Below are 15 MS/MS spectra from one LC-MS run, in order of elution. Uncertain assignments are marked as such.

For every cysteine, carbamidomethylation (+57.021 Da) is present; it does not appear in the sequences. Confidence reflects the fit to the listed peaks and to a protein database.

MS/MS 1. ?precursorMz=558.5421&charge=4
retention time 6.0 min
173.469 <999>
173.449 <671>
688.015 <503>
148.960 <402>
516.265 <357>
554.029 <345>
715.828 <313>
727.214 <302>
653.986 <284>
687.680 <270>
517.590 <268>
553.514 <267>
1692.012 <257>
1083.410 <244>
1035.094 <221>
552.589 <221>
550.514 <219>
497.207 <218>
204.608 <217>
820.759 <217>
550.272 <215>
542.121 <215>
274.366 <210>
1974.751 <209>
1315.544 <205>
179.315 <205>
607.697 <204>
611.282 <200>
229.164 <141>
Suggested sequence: not identified

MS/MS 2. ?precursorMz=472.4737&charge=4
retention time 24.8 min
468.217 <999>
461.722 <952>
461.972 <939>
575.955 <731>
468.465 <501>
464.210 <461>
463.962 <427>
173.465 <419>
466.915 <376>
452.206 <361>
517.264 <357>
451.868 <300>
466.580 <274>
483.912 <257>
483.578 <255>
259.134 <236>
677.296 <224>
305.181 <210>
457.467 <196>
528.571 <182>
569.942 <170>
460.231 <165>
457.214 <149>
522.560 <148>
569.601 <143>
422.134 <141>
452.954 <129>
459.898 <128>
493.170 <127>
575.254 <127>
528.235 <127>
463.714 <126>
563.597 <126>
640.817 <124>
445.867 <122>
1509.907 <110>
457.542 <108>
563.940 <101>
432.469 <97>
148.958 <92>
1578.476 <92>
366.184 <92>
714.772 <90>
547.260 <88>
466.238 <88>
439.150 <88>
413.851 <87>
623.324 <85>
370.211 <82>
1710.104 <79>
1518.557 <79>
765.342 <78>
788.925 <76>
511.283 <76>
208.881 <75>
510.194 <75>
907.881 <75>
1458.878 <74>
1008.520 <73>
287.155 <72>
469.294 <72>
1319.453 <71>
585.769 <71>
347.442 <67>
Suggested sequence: not identified

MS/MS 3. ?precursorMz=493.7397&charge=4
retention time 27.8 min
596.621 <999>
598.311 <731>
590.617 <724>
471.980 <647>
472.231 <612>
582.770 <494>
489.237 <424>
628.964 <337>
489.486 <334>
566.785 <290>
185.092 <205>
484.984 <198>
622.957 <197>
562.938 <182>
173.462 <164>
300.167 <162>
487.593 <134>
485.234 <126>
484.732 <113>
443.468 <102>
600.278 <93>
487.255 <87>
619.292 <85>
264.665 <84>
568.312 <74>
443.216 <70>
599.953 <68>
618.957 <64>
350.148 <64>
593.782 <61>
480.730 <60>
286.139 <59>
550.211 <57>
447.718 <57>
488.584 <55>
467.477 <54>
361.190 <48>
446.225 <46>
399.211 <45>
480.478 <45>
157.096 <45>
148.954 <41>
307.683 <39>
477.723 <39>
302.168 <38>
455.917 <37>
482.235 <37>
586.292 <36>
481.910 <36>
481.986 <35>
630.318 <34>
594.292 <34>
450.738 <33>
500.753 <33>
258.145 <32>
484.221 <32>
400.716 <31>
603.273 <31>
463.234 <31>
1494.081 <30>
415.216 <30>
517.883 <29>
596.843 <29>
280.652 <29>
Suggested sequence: unknown

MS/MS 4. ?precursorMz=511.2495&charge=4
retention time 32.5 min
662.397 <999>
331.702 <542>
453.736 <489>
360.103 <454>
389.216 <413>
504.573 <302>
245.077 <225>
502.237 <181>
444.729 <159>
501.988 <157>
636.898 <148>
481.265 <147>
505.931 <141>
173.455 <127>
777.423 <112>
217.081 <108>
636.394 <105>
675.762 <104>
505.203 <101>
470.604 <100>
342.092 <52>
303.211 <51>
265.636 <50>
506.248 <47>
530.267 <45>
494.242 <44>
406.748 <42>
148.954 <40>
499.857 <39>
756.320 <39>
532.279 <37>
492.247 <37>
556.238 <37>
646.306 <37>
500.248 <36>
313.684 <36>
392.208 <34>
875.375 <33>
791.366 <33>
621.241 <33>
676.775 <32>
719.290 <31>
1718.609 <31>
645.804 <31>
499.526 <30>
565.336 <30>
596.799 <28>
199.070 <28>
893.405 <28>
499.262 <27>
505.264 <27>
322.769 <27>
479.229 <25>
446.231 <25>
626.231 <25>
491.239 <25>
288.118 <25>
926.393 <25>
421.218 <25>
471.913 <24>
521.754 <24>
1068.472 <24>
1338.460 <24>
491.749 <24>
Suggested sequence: no peptide assigned

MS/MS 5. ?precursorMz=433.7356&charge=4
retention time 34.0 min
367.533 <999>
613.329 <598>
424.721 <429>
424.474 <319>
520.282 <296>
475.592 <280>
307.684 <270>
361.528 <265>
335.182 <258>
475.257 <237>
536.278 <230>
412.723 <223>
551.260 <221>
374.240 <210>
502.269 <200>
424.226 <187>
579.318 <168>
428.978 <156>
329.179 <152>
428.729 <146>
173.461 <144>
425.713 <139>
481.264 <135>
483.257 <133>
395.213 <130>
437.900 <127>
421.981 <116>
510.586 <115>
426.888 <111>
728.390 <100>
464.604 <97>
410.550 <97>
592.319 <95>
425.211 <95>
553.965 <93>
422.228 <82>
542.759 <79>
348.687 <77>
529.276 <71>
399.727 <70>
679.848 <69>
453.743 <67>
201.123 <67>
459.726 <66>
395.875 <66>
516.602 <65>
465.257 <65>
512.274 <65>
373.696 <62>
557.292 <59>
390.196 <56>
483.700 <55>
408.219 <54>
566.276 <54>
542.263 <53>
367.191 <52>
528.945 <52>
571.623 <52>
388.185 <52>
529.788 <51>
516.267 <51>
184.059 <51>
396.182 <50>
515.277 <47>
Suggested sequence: not identified

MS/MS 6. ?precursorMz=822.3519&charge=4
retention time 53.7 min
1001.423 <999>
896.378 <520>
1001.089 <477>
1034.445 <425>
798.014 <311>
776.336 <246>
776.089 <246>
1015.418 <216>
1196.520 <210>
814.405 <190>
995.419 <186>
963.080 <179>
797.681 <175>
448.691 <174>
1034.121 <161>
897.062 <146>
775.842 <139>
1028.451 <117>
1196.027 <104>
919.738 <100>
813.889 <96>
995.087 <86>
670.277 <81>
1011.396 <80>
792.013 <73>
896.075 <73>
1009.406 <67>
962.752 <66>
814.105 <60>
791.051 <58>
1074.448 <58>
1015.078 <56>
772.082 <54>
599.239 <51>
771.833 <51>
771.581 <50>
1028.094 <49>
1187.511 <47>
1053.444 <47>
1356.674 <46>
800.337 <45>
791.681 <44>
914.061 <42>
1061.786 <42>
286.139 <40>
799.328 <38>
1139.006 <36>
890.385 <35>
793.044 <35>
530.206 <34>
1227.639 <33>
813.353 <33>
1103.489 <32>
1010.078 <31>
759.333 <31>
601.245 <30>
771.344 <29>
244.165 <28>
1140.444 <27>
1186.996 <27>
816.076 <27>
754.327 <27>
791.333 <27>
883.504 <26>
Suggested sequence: no reliable match

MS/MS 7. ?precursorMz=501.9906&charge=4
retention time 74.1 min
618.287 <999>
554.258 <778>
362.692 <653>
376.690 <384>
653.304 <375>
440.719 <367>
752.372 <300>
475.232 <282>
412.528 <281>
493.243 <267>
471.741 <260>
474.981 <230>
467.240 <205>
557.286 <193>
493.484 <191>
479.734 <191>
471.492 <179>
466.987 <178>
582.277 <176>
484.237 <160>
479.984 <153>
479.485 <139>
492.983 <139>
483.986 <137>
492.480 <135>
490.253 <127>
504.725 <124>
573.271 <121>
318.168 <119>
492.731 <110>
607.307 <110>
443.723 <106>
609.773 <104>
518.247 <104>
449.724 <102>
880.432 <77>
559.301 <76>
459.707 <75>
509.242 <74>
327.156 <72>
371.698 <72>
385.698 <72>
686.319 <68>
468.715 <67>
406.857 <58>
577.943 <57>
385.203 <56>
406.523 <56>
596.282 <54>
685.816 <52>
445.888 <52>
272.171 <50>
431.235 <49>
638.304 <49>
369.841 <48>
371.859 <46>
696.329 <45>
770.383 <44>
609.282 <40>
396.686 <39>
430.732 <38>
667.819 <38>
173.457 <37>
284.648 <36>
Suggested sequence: none found

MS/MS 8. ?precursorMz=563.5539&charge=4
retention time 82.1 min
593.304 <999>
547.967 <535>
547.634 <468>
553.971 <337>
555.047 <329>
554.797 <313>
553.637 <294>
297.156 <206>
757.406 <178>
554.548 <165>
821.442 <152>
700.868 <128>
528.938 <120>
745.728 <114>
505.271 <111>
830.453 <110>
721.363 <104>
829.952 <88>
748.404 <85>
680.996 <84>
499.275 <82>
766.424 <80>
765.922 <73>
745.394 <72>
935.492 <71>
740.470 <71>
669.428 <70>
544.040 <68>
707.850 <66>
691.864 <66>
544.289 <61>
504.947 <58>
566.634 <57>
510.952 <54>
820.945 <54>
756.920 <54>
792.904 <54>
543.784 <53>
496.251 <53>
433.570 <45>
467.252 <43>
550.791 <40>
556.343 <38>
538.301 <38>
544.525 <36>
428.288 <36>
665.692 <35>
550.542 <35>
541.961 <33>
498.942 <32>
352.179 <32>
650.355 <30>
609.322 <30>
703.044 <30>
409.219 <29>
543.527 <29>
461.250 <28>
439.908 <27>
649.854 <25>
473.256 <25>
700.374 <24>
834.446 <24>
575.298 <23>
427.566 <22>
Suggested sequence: QQAVRPSTPHTITLQPSSFR
How sure: strong, 90%
Mass error: -0.2 ppm
Intensity explained: 47%
Bond coverage: 7 of 19
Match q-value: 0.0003
Peak annotations:
ion	m/z
y5^2+	297.156
y6-H2O^2+	352.179
y3	409.219
b13^3+	473.256
y4	496.251
b14^3+	510.952
b15^3+	553.637
b15^3+ M+1	553.971
y5-H2O	575.298
y5	593.304
b12-H2O^2+	649.854
b12-H2O^2+ M+1	650.355
y18^3+	665.692
b13-H2O^2+	700.374
b13-NH3^2+	700.868
y6	721.363
b14-H2O^2+	756.920
b14-NH3^2+	757.406
b14^2+	765.922
b14^2+ M+1	766.424
b15-H2O^2+	820.945
b15-NH3^2+	821.442
b15^2+	829.952
b15^2+ M+1	830.453
y7	834.446
y8	935.492

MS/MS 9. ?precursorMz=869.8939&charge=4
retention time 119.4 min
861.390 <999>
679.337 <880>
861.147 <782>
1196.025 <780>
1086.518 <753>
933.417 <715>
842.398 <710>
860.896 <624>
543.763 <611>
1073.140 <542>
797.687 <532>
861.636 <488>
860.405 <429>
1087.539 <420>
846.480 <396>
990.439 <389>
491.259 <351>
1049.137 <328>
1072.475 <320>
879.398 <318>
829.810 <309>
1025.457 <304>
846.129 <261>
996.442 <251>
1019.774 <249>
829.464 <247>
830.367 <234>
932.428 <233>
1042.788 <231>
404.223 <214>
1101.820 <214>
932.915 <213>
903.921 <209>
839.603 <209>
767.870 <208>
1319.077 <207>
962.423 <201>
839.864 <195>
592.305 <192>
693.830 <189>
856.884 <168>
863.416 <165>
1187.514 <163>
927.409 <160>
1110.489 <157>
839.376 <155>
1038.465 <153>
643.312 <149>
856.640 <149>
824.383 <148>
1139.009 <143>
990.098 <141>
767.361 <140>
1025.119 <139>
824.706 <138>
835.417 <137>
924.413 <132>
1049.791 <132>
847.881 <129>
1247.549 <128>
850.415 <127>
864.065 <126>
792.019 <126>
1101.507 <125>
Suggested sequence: ARYESLHISDDVFGESGPDSGGNPFYSTSAASR
How sure: very strong, 99%
Mass error: -2.5 ppm
Intensity explained: 47%
Bond coverage: 16 of 32
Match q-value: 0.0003
Peak annotations:
ion	m/z
y4	404.223
y5	491.259
y10^2+	543.763
y6	592.305
y7	679.337
b12^2+	693.830
b13^2+	767.361
b23^3+	797.687
y8-H2O	824.383
y8	842.398
b15^2+	860.405
y18^2+	879.398
b16^2+	903.921
b17^2+	932.428
b26^3+	933.417
b27^3+	962.423
b29^3+	1025.119
b29^3+ M+1	1025.457
b19^2+	1038.465
b31^3+	1072.475
y10	1086.518
b32^3+	1101.507
b21^2+	1110.489
b22^2+	1139.009
b23-NH3^2+	1187.514
b23^2+	1196.025

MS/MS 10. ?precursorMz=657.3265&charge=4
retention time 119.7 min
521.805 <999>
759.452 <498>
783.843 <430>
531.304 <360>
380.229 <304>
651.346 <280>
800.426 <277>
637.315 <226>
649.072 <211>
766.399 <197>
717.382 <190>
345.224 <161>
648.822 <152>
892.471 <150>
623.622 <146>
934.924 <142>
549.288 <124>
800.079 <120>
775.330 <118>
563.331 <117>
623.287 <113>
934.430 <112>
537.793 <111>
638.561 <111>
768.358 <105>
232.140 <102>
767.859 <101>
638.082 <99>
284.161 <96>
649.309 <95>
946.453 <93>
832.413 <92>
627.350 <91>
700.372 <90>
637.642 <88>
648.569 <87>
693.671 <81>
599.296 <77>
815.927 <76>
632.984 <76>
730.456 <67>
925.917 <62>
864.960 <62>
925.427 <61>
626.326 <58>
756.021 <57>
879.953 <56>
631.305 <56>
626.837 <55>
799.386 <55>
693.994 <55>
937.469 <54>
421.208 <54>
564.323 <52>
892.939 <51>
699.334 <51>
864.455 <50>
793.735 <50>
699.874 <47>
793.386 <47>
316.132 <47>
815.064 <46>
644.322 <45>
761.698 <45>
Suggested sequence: unknown

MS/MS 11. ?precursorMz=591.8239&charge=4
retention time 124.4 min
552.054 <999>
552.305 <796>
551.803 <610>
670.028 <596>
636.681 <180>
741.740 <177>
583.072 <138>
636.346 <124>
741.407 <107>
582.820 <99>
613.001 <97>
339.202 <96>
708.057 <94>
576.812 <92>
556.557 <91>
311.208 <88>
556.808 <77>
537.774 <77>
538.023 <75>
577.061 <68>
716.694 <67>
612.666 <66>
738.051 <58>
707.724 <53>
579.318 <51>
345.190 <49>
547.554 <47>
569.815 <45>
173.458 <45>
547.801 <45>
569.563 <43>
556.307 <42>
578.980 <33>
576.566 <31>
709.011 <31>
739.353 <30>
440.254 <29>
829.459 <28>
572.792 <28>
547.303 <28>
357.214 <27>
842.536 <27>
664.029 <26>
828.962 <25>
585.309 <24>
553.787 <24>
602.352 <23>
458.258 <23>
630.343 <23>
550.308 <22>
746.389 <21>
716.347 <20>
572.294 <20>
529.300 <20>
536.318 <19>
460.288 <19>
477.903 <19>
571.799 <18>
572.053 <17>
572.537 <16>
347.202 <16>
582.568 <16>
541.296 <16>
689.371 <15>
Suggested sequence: unassigned

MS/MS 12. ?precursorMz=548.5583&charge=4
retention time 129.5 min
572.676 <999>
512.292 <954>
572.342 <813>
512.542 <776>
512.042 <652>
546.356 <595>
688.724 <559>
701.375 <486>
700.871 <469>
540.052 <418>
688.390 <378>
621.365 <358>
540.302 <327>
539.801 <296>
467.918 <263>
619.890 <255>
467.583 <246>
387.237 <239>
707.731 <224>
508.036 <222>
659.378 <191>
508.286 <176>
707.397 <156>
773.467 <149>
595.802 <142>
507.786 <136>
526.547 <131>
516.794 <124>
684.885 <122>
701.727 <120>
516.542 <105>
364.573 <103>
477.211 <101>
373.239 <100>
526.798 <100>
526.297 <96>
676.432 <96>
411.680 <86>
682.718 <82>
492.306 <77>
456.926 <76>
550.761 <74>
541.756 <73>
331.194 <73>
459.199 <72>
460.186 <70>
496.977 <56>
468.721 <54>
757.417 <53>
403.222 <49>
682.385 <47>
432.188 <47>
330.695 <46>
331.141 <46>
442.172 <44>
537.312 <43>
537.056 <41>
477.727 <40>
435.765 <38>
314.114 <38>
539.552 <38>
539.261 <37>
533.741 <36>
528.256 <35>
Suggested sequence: no confident match

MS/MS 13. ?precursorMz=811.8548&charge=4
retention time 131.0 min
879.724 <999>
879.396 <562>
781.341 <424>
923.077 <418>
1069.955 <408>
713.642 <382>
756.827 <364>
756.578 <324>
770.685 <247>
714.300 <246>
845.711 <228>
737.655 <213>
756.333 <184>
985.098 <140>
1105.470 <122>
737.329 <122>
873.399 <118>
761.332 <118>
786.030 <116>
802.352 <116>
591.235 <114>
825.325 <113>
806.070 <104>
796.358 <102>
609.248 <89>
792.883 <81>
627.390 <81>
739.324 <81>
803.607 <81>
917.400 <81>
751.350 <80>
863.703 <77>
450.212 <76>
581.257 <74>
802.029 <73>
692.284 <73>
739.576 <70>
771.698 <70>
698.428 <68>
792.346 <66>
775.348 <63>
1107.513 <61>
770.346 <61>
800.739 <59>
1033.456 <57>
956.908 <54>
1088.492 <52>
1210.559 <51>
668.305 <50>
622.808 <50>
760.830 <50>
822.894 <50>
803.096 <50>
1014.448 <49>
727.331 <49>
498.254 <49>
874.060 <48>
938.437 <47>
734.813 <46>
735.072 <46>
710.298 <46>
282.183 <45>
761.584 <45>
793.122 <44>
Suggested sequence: FGSWMTDPLAPEGDNRVWYM[+15.9949]DGYHNNR
How sure: strong, 90%
Mass error: -0.8 ppm
Intensity explained: 47%
Bond coverage: 9 of 26
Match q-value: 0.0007
Peak annotations:
ion	m/z
internal PLA	282.183
a5	581.257
b5-H2O	591.235
b5	609.248
b6-H2O	692.284
b6	710.298
y17^3+	713.642
y18^3+	737.329
y25^4+	760.830
b7	825.325
y21^3+	845.711
y22^3+	879.396
y22^3+ M+1	879.724
y23^3+	923.077
y15^2+	956.908
y24^3+	985.098
y17^2+	1069.955
b10-H2O	1088.492
y18^2+	1105.470
y20^2+	1210.559

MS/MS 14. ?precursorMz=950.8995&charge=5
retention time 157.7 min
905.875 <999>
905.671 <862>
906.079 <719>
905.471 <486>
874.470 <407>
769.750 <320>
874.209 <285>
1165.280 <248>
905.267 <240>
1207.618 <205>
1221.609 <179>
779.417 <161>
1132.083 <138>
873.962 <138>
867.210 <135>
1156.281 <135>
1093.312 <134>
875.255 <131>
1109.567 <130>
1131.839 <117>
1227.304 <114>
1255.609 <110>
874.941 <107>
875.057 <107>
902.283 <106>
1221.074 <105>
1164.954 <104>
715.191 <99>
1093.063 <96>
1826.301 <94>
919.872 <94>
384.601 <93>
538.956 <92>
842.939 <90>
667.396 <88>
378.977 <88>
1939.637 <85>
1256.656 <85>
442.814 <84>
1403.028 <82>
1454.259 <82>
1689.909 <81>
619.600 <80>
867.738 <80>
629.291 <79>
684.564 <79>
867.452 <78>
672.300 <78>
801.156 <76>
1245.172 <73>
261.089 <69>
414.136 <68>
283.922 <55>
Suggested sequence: not identified

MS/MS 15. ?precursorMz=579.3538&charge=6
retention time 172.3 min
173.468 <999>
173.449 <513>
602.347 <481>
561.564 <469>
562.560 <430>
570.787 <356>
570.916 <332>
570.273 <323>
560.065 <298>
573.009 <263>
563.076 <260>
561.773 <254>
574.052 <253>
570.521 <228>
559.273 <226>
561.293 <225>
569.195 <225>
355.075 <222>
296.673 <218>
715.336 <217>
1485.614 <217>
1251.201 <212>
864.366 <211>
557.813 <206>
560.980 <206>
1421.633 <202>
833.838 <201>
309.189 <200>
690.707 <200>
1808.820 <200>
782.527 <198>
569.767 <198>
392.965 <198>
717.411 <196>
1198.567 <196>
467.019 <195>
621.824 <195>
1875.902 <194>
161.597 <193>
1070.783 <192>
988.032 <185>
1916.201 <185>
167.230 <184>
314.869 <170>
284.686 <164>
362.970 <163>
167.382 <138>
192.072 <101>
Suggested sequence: no peptide assigned

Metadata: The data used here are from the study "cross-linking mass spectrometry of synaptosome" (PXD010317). Sample: Mus musculus. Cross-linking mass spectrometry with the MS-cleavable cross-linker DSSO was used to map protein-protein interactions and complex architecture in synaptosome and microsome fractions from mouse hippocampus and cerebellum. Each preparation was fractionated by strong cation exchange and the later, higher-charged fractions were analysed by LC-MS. Synaptosomes/microsomes isolated by sucrose-gradient centrifugation, cross-linked with 1 mM DSSO, reduced, alkylated, Lys-C/trypsin digested, SCX fractionated; C18 reversed-phase LC on Orbitrap with CID-MS2-MS3-ETD-MS2 acquisition. Sample conditions: run type: fraction series; strain: C57BL/6; material: hippocampus; extract: synaptosome fraction; treatment: DSSO cross-linking; fraction: SCX fraction 18. For digestion, trypsin was used. Fragmentation: CID; instrument: LTQ Orbitrap Elite.